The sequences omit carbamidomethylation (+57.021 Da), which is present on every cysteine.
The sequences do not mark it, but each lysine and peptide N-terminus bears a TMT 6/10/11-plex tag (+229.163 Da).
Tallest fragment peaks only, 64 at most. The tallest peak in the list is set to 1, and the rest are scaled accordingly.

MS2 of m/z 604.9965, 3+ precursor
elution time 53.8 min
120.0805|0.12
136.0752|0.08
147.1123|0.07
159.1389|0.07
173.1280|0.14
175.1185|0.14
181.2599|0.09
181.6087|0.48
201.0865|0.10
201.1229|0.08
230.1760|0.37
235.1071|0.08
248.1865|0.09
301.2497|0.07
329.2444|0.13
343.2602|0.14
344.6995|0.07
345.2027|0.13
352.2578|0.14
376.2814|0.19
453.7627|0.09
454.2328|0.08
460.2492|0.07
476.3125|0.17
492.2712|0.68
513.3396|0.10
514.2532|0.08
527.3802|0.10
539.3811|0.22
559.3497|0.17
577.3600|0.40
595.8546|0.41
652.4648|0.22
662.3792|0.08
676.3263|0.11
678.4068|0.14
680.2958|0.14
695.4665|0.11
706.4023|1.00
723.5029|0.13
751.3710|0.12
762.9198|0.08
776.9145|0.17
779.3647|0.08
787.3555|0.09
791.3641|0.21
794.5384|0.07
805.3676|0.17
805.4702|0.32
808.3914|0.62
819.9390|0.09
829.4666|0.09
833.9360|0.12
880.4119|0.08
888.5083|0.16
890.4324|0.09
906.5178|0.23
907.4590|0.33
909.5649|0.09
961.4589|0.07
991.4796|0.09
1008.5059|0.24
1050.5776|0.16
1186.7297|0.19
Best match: IPVIAEGVESEDVAR
Estimated confidence: highly likely, 90%
Formula: C76[13C]4H134N19[15N]O27
Calculated monoisotopic mass: 1811.9832 Da
Bond coverage: 10 of 14
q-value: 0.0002
Fragment matches: [(175.1185, "y1"), (343.2602, "b1"), (460.2492, "y4"), (539.3811, "b3"), (652.4648, "b4"), (676.3263, "y6"), (723.5029, "b5"), (787.3555, "y7-H2O"), (805.3676, "y7"), (909.5649, "b7"), (961.4589, "y9")]

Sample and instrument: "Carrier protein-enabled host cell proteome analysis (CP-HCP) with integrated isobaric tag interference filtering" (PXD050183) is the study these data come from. Organism of origin: Escherichia coli. The sample: strain: DH5-alpha; material: cell lysate digest; medium: LB broth. The digestion used trypsin. Acquisition: HCD on Orbitrap Fusion.